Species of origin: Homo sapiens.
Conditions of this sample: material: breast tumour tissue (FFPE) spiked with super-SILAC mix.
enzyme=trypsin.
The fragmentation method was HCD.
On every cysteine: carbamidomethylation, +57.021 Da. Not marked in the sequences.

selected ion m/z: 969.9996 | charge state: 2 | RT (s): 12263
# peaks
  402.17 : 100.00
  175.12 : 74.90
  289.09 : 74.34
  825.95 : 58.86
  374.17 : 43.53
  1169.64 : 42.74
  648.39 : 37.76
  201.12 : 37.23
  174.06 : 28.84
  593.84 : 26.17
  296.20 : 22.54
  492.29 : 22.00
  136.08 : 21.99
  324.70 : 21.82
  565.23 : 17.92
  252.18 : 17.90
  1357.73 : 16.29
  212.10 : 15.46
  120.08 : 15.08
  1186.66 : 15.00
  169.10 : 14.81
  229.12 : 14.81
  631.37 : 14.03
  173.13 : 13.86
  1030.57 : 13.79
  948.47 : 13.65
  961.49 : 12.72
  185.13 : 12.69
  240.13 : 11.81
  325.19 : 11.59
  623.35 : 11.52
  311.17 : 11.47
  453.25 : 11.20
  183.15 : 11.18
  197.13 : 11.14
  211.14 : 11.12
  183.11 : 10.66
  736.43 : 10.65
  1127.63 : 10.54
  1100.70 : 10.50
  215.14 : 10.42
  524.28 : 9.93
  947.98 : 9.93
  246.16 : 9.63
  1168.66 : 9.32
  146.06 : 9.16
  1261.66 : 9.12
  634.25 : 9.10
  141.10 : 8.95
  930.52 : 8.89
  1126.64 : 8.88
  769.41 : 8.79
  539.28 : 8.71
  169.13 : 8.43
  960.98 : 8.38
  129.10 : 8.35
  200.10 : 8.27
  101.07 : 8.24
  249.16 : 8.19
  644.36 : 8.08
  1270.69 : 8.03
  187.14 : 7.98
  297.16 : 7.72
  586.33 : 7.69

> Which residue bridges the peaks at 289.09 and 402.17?
Spacing 113.08 -> leucine or isoleucine (L/I), residue mass 113.08.

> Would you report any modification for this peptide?
Yes, it carries acetylation on the N-terminus.

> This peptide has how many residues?
Length: 17 residues.

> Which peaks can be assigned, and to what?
[(120.08, "imm. F"), (136.08, "imm. Y"), (141.10, "PA-CO internal"), (146.06, "a1"), (169.10, "PA internal"), (174.06, "b1"), (175.12, "y1"), (185.13, "AL internal"), (240.13, "PAA internal"), (246.16, "y2"), (289.09, "b2"), (311.17, "PAAA internal"), (374.17, "a3"), (402.17, "b3"), (492.29, "y4"), (539.28, "PAAALD internal"), (565.23, "b4"), (593.84, "y11²⁺"), (631.37, "y5-NH3"), (634.25, "b5-H2O"), (644.36, "y12²⁺"), (648.39, "y5"), (769.41, "y14²⁺"), (825.95, "y15²⁺"), (930.52, "y8-NH3"), (960.98, "prec-H2O²⁺"), (961.49, "prec-H2O²⁺ iso1"), (1168.66, "y11-H2O"), (1169.64, "y11-NH3"), (1186.66, "y11"), (1270.69, "y12-NH3"), (1357.73, "y13-NH3")]

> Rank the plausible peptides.
[Acetyl]-MDLYSTPAAALDRFVAR
ID confidence: 0.99

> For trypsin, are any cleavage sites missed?
The missed-cleavage count is 1, with no cut after R13.